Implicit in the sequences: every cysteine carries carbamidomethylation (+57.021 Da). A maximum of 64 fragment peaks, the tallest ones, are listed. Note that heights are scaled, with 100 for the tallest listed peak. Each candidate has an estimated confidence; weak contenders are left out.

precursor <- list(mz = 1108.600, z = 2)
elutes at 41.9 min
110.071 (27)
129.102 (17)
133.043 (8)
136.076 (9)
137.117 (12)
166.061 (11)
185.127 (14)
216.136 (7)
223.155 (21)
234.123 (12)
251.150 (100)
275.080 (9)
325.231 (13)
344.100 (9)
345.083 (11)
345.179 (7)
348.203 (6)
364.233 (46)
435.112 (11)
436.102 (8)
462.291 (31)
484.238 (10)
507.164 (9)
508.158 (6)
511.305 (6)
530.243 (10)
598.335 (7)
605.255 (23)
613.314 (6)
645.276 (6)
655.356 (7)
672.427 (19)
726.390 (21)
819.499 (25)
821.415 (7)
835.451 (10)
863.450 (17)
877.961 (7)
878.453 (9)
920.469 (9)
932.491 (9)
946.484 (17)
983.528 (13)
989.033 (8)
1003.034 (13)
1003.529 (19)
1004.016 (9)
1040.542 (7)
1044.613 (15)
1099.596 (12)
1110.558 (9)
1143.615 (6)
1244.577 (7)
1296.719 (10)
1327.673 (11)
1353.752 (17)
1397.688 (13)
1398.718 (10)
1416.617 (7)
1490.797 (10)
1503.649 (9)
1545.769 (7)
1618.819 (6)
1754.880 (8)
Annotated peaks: 110.071 -> imm. H | 137.117 -> y1-H2O+ | 223.155 -> a2+ | 251.150 -> b2+ | 325.231 -> y3+ | 348.203 -> internal PLH | 364.233 -> b3+ | 462.291 -> y4+ | 511.305 -> b4+ | 598.335 -> b5+ | 655.356 -> b6+ | 672.427 -> y6+ | 726.390 -> b7+ | 819.499 -> y7+ | 821.415 -> b15++ | 835.451 -> a8+ | 863.450 -> b8+ | 877.961 -> b16++ | 920.469 -> b9+ | 946.484 -> b17++ | 983.528 -> y18++ | 1003.034 -> b18++ | 1003.529 -> b18++ isotope | 1099.596 -> prec-H2O++ | 1296.719 -> y11+ | 1353.752 -> y12+ | 1397.688 -> b13+ | 1490.797 -> y13+ | 1754.880 -> b16+
Top candidate: LHIFSGAHGPEK[Label:13C(6)15N(2)]DFPLHLGK[Label:13C(6)15N(2)] (99%)
Molecular formula: C91[13C]12H154N24[15N]4O26
Bond coverage: 14 of 19
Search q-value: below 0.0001
Protein: Mediator of DNA damage checkpoint protein 1 (MDC1, Q14676)
Protein positions: 34-53
Protein's organism: Homo sapiens
Measured neutral mass: 2215.185 Da
Order taken from the database: L1-H2, P10-D13, G19-K20

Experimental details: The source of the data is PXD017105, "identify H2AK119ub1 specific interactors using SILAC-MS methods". The sample derives from Homo sapiens. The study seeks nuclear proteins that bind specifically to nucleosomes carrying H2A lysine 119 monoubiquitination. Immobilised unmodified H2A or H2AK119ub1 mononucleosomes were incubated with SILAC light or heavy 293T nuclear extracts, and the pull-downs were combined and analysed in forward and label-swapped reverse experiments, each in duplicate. Sample details: strain: HEK293T; material: nuclear extract pull-down; extract: mononucleosome pull-down, in-gel digest; bait: H2AK119ub1 mononucleosome and unmodified H2A mononucleosome mixed. The enzyme used for digestion was trypsin. These are HCD spectra acquired on Q Exactive.